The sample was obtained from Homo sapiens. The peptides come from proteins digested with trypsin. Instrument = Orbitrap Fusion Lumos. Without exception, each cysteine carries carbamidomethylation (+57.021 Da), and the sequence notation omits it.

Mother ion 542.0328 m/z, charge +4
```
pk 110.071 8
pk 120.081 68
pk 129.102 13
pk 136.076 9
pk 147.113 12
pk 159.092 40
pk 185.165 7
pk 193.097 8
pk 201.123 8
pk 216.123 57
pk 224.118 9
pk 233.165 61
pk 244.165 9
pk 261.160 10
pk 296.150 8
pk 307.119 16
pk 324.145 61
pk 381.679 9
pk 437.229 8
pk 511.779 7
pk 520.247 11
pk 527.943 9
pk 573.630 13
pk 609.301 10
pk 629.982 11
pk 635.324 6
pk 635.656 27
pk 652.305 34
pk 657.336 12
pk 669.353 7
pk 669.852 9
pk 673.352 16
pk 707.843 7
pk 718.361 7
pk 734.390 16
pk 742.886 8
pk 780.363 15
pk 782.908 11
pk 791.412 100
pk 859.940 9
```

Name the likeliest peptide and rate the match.
1) FIWHPFSIDKEDKEFVK, very strong, 99%

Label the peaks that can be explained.
- 110.071: immonium H
- 120.081: immonium F
- 129.102: y1-H2O
- 147.113: y1
- 159.092: immonium W
- 201.123: int. SI
- 233.165: a2
- 261.160: b2
- 296.150: int. WH-CO
- 324.145: int. WH
- 437.229: int. IWH
- 511.779: y8(2+)
- 527.943: y13(3+)
- 573.630: y14(3+)
- 635.656: y15(3+)
- 669.353: y11(2+)
- 669.852: y11(2+) 13C
- 673.352: y16(3+)
- 742.886: y12(2+)
- 791.412: y13(2+)
- 859.940: y14(2+)

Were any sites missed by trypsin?
2 in total, after K10 and K13.

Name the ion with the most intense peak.
Peak m/z 791.412 -> y13(2+): the last 13 residues (PFSIDKEDKEFVK), charge 2+.

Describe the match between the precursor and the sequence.
Expected m/z 542.0321; deviation +1.3 ppm.